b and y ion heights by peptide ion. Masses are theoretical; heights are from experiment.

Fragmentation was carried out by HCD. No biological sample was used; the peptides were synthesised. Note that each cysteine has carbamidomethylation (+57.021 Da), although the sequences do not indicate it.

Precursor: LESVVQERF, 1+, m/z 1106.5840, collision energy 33
243.134	13	b2
322.187	52	y2
330.166	26	b3
429.234	20	b4
451.230	9	y3
528.303	14	b5
579.289	11	y4
785.404	9	b7
864.457	100	y7
941.505	45	b8

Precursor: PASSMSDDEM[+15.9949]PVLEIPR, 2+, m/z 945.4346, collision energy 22
175.119	5	y1
256.129	8	b3
272.172	95	y2
385.256	56	y3
474.202	28	b5
514.298	49	y4
627.382	51	y5
676.261	34	b7
791.288	16	b8
823.504	100	y7
861.390	27	y15^2
920.330	21	b9
970.539	20	y8
1067.366	53	b10
1099.582	27	y9
1214.609	18	y10
1263.487	30	b12
1329.635	10	y11
1376.571	19	b13
1416.667	32	y12
1505.613	23	b14
1618.698	28	b15
1634.740	6	y14

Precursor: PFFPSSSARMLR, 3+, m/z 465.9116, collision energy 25
175.119	3	y1
245.128	26	b2
288.203	1	y2
392.197	7	b3
410.727	1	y7^2
454.243	2	y8^2
489.246	1	b9^2
489.250	1	b4
502.769	73	y9^2
576.303	100	y10^2
649.837	57	y11^2
977.484	1	b9

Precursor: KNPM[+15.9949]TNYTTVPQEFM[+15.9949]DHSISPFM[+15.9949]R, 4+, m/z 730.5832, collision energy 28
175.119	2	y1
243.145	2	b2
351.666	3	b6^2
433.197	7	b7^2
483.721	2	b8^2
487.233	1	b4
534.245	1	b9^2
566.276	8	y4
583.779	2	b10^2
585.261	50	y14^3
588.281	1	b5
618.283	3	y15^3
653.308	5	y5
700.310	3	y11^2
702.324	7	b6
764.832	4	y12^2
766.392	3	y6
828.861	5	y13^2
853.424	4	y7
865.387	5	b7
877.387	100	y14^2
926.921	4	y15^2
966.435	4	b8
977.445	5	y16^2
990.483	4	y8
1027.969	2	y17^2
1067.483	9	b9
1166.551	8	b10

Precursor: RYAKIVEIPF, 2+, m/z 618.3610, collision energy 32
166.086	13	y1
263.139	100	y2
430.753	5	b7^2
487.295	9	b8^2
535.821	5	b9^2
632.388	5	b5
731.456	6	b6
860.499	48	b7
973.583	50	b8

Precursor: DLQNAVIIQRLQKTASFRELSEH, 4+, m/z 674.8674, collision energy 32
156.077	100	y1
229.118	24	b2
285.119	3	y2
357.177	12	b3
372.151	3	y3
471.220	6	b4
485.235	2	y4
542.257	16	b5
588.786	2	y10^2
610.659	9	y15^3
641.325	5	b6
648.353	24	y16^3
652.833	3	y11^2
686.048	67	y17^3
719.071	56	y18^3
742.750	40	y19^3
780.764	50	y20^3
823.450	18	y21^3
915.484	7	y15^2
972.026	16	y16^2
1004.480	5	y8
1028.568	23	y17^2
1078.103	8	y18^2
1113.621	3	y19^2
1176.564	4	y10

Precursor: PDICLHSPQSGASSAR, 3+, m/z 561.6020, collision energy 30
175.119	18	y1
213.087	87	b2
246.132	5	y5^2
326.171	13	b3
333.188	11	y3
368.676	42	b6^2
412.192	40	b7^2
420.220	21	y4
430.715	79	y9^2
460.718	9	b8^2
474.231	24	y10^2
486.202	11	b4
491.257	18	y5
524.748	24	b9^2
542.760	26	y11^2
548.279	49	y6
599.286	20	b5
599.302	20	y12^2
632.293	8	b12^2
635.311	92	y7
679.318	51	y13^2
735.860	64	y14^2
736.345	70	b6
763.369	22	y8
793.373	100	y15^2
823.377	32	b7
860.422	87	y9
947.454	39	y10
1084.513	10	y11

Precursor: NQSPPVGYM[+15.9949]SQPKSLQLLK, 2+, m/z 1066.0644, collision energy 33
147.113	4	y1
243.109	25	b2
260.197	5	y2
330.141	11	b3
373.281	5	y3
427.194	1	b4
501.340	5	y4
614.424	1	y5
623.315	3	b6
680.336	2	b7
701.456	5	y6
754.911	1	y13^2
843.400	1	b8
852.971	8	y15^2
901.498	100	y16^2
926.603	24	y8
945.014	17	y17^2
1141.694	5	y10
1288.729	4	y11
1508.814	8	y13
1704.935	2	y15
1801.988	3	y16

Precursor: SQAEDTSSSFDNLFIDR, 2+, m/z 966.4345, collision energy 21
175.119	33	y1
216.098	83	b2
287.135	52	b3
290.146	70	y2
403.230	81	y3
416.178	45	b4
531.205	49	b5
550.298	91	y4
632.252	46	b6
719.284	22	b7
777.425	35	y6
858.889	43	y15^2
892.452	49	y7
1039.521	50	y8
1126.553	60	y9
1213.585	67	y10
1300.617	100	y11
1382.571	22	b13
1401.664	47	y12
1516.691	36	y13

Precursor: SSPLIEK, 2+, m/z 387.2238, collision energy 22
147.113	2	y1
175.071	30	b2
276.155	2	y2
300.192	100	y5^2
343.708	5	y6^2
385.208	1	b4
389.239	6	y3
502.324	6	y4
599.376	84	y5
686.408	2	y6